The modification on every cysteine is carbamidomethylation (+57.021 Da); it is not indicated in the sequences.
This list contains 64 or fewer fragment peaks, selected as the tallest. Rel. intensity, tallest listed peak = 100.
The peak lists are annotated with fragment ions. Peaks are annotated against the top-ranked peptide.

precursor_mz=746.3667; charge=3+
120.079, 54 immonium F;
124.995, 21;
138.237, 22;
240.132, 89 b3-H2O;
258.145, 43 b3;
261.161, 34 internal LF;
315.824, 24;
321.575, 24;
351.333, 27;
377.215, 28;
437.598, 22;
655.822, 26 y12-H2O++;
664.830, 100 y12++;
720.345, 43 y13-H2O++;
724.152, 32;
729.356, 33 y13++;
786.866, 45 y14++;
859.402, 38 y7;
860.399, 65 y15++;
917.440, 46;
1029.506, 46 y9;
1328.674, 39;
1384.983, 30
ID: GSLFLFDEPTTGLHFDDVAR, probable, 90%
Calculated monoisotopic mass: 2236.0800 Da
Mass error: -0.8 ppm
Matched intensity: 66%
Bonds covered: 7 of 19
Observed mass: 2236.078 Da

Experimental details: The protease used was trypsin. The mass spectrometer used was Orbitrap Exploris 480, with HCD as the fragmentation method.